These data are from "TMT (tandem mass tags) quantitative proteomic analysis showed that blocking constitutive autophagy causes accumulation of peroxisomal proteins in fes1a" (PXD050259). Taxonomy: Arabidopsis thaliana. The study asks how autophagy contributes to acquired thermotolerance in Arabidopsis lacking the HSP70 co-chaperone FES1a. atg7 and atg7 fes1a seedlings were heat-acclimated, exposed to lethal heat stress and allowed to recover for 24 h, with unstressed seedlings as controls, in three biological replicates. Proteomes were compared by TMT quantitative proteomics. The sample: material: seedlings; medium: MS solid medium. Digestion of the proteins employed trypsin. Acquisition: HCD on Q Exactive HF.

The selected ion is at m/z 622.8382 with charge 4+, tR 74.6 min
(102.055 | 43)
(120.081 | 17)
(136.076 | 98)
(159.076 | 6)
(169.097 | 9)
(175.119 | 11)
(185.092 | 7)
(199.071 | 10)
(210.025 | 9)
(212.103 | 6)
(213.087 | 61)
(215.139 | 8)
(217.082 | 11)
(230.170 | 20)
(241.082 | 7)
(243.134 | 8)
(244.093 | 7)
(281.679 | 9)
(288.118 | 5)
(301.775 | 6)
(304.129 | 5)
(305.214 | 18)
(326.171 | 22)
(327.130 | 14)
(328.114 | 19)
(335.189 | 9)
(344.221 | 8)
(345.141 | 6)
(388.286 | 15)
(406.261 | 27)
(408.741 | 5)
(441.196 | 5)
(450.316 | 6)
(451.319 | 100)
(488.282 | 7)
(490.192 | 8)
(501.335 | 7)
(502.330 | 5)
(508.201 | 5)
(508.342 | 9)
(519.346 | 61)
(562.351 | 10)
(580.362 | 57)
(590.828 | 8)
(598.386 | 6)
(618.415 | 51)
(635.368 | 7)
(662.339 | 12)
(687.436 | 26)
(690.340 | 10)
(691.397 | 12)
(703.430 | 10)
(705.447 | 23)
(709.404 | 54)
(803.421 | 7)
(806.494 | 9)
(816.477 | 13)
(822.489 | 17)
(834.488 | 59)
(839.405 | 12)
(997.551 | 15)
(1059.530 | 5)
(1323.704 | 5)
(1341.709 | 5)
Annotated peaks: y1 +K[TMTpro] = 451.319; y2 +E = 580.362; y3 +E = 709.404; y4 +L = 822.489; b1 +[TMTpro]-T = 406.261; b2 +I = 519.346; b3 +V = 618.415; b4 +S = 705.447; b5 +E = 834.488; b6 +Y = 997.551; y2-18 = 562.351; y2-18^2 = 281.679; y3-18 = 691.397; b2-18 = 501.335; b4-18 = 687.436; b5-18 = 816.477; a5 = 806.494; int GT = 159.076; int DP-28 = 185.092; int SE-18 = 199.071; int DP = 213.087; int LE-28 = 215.139; int SE = 217.082; int LE = 243.134; int TAD = 288.118; int PDL = 326.171; int DPD = 328.114; int GTAD = 345.141; int DPDL = 441.196; imm E = 102.055; imm Y = 136.076; whole tag = 305.214
Possible identities: {"[TMTpro]-TIVSEYGTADPDLLEEK[TMTpro]": "very high"}
Modified residues: a TMTpro tag on the N-terminus and a TMTpro tag on K17 | Cleavages seen: 10 of 16 | Neutral mass: 2487.324 Da